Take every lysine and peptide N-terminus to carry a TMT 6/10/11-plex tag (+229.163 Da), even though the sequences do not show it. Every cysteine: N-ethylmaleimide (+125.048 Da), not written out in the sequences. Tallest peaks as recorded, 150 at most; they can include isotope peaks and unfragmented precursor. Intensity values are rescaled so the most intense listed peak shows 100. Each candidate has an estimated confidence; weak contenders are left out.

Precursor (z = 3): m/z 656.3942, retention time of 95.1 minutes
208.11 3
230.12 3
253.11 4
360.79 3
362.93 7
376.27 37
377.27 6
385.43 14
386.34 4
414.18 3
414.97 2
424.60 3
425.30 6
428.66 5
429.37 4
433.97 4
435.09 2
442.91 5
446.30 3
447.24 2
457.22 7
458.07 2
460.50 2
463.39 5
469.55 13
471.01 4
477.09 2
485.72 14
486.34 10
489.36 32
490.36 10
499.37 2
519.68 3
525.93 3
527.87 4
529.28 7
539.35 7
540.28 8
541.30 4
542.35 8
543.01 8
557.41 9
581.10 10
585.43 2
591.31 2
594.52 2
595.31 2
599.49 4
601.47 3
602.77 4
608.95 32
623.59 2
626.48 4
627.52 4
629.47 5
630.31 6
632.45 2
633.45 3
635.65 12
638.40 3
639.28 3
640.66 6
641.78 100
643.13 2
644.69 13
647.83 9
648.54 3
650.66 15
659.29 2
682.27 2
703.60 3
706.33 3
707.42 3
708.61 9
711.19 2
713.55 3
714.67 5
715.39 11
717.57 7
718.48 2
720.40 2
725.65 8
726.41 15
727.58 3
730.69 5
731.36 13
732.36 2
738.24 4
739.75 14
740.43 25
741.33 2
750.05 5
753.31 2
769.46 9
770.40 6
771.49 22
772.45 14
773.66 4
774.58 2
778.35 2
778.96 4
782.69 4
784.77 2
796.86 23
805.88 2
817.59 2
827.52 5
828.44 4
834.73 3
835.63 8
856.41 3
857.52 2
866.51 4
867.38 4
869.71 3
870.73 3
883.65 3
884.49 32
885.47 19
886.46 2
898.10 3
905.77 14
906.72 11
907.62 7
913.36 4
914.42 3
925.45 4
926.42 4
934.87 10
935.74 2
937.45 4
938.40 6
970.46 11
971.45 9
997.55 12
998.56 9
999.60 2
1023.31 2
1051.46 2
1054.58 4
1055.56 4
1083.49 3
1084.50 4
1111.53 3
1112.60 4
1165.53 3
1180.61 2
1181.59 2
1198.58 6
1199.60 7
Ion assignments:
y1 +K 376.27
y6 884.49
y8 +LG 1054.58
b5 769.46
b5(2+) 385.43
b6 +S 856.41
b9(2+) or y3-18 542.35
prec-18(3+) 650.66
y1 isotope 377.27
b6 isotope 857.52
y6 isotope 885.47
y8 isotope 1055.56
Interpretation: Q[+0.9840]VLTPSGLGVQPSPK
Confidence in the match: 50%
Other contenders: none

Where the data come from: The sample comes from Mus musculus. Proteolysis: trypsin. The instrument in this experiment was LTQ Orbitrap Velos; ions were fragmented by CID. Expect fragment mass errors of up to 0.5 m/z.